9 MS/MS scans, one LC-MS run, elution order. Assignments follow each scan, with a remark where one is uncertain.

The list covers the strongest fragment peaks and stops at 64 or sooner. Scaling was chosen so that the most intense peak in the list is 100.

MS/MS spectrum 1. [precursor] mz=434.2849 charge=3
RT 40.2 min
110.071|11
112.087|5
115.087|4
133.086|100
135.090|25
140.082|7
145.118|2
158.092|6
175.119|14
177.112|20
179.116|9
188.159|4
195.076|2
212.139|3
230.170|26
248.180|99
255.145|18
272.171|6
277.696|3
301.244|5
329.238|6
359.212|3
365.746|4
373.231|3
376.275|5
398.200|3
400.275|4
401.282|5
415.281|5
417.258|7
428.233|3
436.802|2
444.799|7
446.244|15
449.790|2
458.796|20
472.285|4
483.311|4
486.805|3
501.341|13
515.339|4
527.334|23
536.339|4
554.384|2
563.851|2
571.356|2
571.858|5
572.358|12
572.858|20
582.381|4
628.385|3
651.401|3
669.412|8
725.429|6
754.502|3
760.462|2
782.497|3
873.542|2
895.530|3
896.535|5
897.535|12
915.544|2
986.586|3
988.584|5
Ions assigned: 175.119 (y1 +R), 272.171 (y2 +P), 472.285 (y4 +SI), 359.212 (b1 +[+229.1629]-E), 415.281 (b3 2+ +LK[+229.1629]), 458.796 (b4 2+ +S), 515.339 (b5 2+ +I), 158.092 (y1-NH3), 255.145 (y2-NH3), 449.790 (b4-H2O 2+), 112.087 (immonium R-NH3), 230.170 (cleaved tag)
Proposed peptide: [+229.1629]-ELK[+229.1629]SIPR
Confidence: 0.45
Close rivals: [+229.1629]-EIK[+229.1629]SLPR (0.45)
Mass alone cannot separate the I and L versions.

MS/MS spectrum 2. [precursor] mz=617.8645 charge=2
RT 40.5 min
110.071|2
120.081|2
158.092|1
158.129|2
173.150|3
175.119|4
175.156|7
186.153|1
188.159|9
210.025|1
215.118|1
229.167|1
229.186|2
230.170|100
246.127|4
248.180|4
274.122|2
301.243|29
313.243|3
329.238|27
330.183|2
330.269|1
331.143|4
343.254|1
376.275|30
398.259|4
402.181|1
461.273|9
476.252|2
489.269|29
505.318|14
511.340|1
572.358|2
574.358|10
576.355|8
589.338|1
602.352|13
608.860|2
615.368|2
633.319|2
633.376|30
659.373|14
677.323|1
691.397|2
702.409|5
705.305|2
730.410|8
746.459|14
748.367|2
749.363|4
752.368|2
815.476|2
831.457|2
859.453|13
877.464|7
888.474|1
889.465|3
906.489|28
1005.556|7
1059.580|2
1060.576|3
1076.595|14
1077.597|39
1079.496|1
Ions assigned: 376.275 (y1 +K[+229.1629]), 505.318 (y2 +E), 576.355 (y3 +A), 633.376 (y4 +G), 746.459 (y5 +L), 906.489 (y6 +C[+57.0215]), 329.238 (b1 +[+229.1629]-V), 489.269 (b2 +C[+57.0215]), 602.352 (b3 +L), 659.373 (b4 +G), 730.410 (b5 +A), 859.453 (b6 +E), 615.368 (y4-H2O), 888.474 (y6-H2O), 889.465 (y6-NH3), 301.243 (a1), 461.273 (a2), 574.358 (a3), 831.457 (a6), 608.860 (prec-H2O 2+), 246.127 (int. C[+57.0215]L-CO), 274.122 (int. C[+57.0215]L), 331.143 (int. C[+57.0215]LG), 402.181 (int. C[+57.0215]LGA), 230.170 (cleaved tag)
Proposed peptide: [+229.1629]-VC[+57.0215]LGAEK[+229.1629]
Confidence: 0.99
Close rivals: -

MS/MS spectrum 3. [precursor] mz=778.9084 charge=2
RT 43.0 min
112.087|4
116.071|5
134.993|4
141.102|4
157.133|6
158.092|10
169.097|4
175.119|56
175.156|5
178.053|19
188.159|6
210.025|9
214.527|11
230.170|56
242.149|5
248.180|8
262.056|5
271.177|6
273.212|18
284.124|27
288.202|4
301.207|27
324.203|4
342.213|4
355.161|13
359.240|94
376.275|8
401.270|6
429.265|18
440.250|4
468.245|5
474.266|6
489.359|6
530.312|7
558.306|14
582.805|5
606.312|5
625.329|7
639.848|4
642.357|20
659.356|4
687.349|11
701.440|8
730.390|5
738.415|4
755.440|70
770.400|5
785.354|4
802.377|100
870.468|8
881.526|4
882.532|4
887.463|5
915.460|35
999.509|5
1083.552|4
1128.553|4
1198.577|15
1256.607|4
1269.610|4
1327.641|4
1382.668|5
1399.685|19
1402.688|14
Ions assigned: 175.119 (y1 +R), 288.202 (y2 +L), 359.240 (y3 +A), 474.266 (y4 +D), 642.357 (y6 +PA), 755.440 (y7 +L), 870.468 (y8 +D), 999.509 (y9 +E), 1128.553 (y10 +E), 1256.607 (y11 +Q), 301.207 (b1 +[+229.1629]-A), 429.265 (b2 +Q), 558.306 (b3 +E), 687.349 (b4 +E), 802.377 (b5 +D), 915.460 (b6 +L), 1083.552 (b8 +PA), 1198.577 (b9 +D), 1269.610 (b10 +A), 158.092 (y1-NH3), 271.177 (y2-NH3), 342.213 (y3-NH3), 625.329 (y6-NH3), 738.415 (y7-NH3), 785.354 (b5-NH3), 273.212 (a1), 401.270 (a2), 530.312 (a3), 659.356 (a4), 887.463 (a6), 770.400 (prec-NH3 2+), 141.102 (int. PA-CO), 169.097 (int. PA), 284.124 (int. PAD), 355.161 (int. PADA), 468.245 (int. PADAL), 112.087 (immonium R-NH3), 230.170 (cleaved tag)
Proposed peptide: [+229.1629]-AQEEDLPADALR
Confidence: 0.99
Close rivals: -

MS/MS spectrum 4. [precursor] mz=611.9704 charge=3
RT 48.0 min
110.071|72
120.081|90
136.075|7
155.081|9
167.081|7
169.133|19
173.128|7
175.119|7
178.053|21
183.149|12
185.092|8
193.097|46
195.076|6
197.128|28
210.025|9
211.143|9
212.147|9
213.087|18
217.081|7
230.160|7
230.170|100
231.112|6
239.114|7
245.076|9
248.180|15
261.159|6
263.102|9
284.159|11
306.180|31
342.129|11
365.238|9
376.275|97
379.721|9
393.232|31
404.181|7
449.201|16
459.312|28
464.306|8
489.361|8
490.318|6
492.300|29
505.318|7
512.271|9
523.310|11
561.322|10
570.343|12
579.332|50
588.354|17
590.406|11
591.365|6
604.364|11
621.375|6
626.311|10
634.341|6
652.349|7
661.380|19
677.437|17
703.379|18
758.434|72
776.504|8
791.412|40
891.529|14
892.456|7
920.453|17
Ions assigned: 376.275 (y1 +K[+229.1629]), 523.310 (y2 +M[+15.9949]), 652.349 (y3 +E), 393.232 (b1 +[+229.1629]-Y), 492.300 (b2 +V), 579.332 (b3 +S), 791.412 (b5 +PD), 920.453 (b6 +E), 459.312 (y2-CH4SO), 588.354 (y3-CH4SO), 634.341 (y3-H2O), 703.379 (y4-CH4SO), 561.322 (b3-H2O), 365.238 (a1), 464.306 (a2), 892.456 (a6), 284.159 (int. VSP), 342.129 (int. PDE), 120.081 (immonium F), 136.075 (immonium Y), 230.170 (cleaved tag)
Proposed peptide: [+229.1629]-YVSPDEFDEM[+15.9949]K[+229.1629]
Confidence: 0.99
Close rivals: -

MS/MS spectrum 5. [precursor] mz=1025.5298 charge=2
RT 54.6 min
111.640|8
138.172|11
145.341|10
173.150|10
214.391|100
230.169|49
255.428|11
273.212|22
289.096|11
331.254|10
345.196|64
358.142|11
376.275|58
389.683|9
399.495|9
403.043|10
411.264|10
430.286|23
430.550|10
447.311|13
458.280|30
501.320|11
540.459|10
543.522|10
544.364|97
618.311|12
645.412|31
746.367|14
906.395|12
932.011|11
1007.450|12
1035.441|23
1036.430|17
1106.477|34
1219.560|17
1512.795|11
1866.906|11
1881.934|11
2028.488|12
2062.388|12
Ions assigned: 376.275 (y1 +K[+229.1629]), 447.311 (y2 +A), 544.364 (y3 +P), 645.412 (y4 +T), 345.196 (b1 +[+229.1629]-D), 458.280 (b2 +I), 618.311 (b3 +C[+57.0215]), 746.367 (b4 +Q), 906.395 (b5 +C[+57.0215]), 1035.441 (b6 +E), 1106.477 (b7 +A), 1219.560 (b8 +L), 430.286 (a2), 1007.450 (a6), 289.096 (int. C[+57.0215]Q), 230.169 (cleaved tag)
Proposed peptide: [+229.1629]-DIC[+57.0215]QC[+57.0215]EALWTPAK[+229.1629]
Confidence: 0.99
Close rivals: -

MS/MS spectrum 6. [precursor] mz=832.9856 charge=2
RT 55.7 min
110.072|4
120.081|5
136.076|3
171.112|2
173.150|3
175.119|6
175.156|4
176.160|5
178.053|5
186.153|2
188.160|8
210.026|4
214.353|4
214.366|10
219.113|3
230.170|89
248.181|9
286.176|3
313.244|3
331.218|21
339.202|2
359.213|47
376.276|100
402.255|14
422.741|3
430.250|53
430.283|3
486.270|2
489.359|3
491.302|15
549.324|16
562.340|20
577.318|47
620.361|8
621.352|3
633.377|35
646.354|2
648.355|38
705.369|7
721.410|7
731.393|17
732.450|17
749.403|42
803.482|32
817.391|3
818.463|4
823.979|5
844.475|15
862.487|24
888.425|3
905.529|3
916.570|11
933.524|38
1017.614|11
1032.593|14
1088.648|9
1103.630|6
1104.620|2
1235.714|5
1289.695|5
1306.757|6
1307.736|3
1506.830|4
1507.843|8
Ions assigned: 376.276 (y1 +K[+229.1629]), 491.302 (y2 +D), 562.340 (y3 +A), 633.377 (y4 +A), 732.450 (y5 +V), 803.482 (y6 +A), 916.570 (y7 +I), 1017.614 (y8 +T), 1088.648 (y9 +A), 1235.714 (y10 +F), 1306.757 (y11 +A), 359.213 (b1 +[+229.1629]-E), 430.250 (b2 +A), 577.318 (b3 +F), 648.355 (b4 +A), 749.403 (b5 +T), 862.487 (b6 +I), 933.524 (b7 +A), 1032.593 (b8 +V), 1103.630 (b9 +A), 1289.695 (b11 +AD), 731.393 (b5-H2O), 844.475 (b6-H2O), 331.218 (a1), 402.255 (a2), 549.324 (a3), 620.361 (a4), 721.410 (a5), 905.529 (a7), 823.979 (prec-H2O 2+), 171.112 (int. AV), 219.113 (int. AF), 286.176 (int. ATI), 120.081 (immonium F), 230.170 (cleaved tag)
Proposed peptide: [+229.1629]-EAFATIAVAADK[+229.1629]
Confidence: 0.99
Close rivals: -

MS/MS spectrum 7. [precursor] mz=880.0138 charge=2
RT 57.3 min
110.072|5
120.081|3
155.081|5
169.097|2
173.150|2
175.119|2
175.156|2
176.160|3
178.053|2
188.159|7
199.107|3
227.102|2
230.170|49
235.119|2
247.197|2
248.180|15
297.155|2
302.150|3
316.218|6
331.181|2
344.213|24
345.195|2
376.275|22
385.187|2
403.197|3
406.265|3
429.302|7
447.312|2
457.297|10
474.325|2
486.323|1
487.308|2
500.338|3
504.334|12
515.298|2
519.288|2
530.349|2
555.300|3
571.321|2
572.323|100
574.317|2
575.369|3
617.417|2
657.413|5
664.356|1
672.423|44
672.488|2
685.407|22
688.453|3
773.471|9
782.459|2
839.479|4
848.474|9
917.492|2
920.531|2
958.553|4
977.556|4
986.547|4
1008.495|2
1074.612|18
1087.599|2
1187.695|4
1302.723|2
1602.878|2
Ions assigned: 376.275 (y1 +K[+229.1629]), 504.334 (y2 +Q), 575.369 (y3 +A), 672.423 (y4 +P), 773.471 (y5 +T), 920.531 (y6 +F), 977.556 (y7 +G), 1074.612 (y8 +P), 1187.695 (y9 +L), 1302.723 (y10 +D), 344.213 (b1 +[+229.1629]-N), 457.297 (b2 +L), 572.323 (b3 +D), 685.407 (b4 +L), 782.459 (b5 +P), 839.479 (b6 +G), 986.547 (b7 +F), 1087.599 (b8 +T), 486.323 (y2-H2O), 487.308 (y2-NH3), 555.300 (b3-NH3), 316.218 (a1), 429.302 (a2), 657.413 (a4), 958.553 (a7), 155.081 (int. PG), 169.097 (int. PA), 199.107 (int. TP), 297.155 (int. PAQ), 302.150 (int. PGF), 403.197 (int. PGFT), 120.081 (immonium F), 230.170 (cleaved tag)
Proposed peptide: [+229.1629]-NLDLPGFTPAQK[+229.1629]
Confidence: 0.99
Close rivals: -

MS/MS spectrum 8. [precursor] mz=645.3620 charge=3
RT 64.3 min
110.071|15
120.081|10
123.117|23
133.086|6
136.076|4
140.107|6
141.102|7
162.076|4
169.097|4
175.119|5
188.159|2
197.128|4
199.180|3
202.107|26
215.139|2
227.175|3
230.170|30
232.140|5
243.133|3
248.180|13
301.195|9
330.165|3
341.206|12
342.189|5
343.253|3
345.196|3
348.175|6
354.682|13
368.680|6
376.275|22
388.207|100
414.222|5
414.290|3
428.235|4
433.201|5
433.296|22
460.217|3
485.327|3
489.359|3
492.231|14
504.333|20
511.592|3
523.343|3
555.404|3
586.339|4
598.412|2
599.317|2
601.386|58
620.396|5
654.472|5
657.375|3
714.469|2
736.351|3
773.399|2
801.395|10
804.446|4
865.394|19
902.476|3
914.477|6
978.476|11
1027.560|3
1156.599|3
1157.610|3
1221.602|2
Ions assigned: 376.275 (y1 +K[+229.1629]), 433.296 (y2 +G), 504.333 (y3 +A), 601.386 (y4 +P), 301.195 (y4 2+), 714.469 (y5 +I), 345.196 (b1 +[+229.1629]-D), 492.231 (b2 +M[+15.9949]), 736.351 (b4 +PF), 865.394 (b5 +E), 978.476 (b6 +L), 428.235 (b2-CH4SO), 801.395 (b5-CH4SO), 914.477 (b6-CH4SO), 1027.560 (b7-CH4SO), 1156.599 (b8-CH4SO), 120.081 (immonium F), 230.170 (cleaved tag), 1157.610 (b8-CH4SO iso1)
Proposed peptide: [+229.1629]-DM[+15.9949]PFELIEIPAGK[+229.1629]
Confidence: 0.99
Close rivals: -

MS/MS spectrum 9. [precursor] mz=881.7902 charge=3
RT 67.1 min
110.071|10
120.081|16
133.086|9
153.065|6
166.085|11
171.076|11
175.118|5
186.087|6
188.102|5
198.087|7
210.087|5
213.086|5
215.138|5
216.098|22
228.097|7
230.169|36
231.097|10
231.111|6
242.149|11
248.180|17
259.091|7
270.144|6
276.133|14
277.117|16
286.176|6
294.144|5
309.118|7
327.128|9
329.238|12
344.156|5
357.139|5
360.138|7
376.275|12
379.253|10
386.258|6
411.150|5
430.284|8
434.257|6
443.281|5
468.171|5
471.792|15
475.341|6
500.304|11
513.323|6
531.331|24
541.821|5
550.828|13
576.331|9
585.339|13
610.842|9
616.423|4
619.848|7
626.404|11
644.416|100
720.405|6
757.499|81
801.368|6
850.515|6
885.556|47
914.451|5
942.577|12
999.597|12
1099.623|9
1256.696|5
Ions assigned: 166.085 (y1 +F), 294.144 (y2 +Q), 329.238 (b1 +[+229.1629]-V), 430.284 (b2 +T), 531.331 (b3 +T), 644.416 (b4 +I), 757.499 (b5 +I), 885.556 (b6 +Q), 942.577 (b7 +G), 999.597 (b8 +G), 276.133 (y2-H2O), 277.117 (y2-NH3), 513.323 (b3-H2O), 626.404 (b4-H2O), 1256.696 (b11-H2O), 616.423 (a4), 186.087 (int. QG), 188.102 (int. SQ-CO), 198.087 (int. SQ-H2O), 213.086 (int. TE-H2O), 215.138 (int. TI), 216.098 (int. SQ), 231.097 (int. TE), 242.149 (int. IQ), 259.091 (int. EE), 286.176 (int. TAL), 344.156 (int. QGGT), 360.138 (int. TEE), 120.081 (immonium F), 230.169 (cleaved tag)
Proposed peptide: [+229.1629]-VTTIIQGGTSSVTALTGSTEESQF
Confidence: 0.90
Close rivals: -

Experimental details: The digestion used trypsin.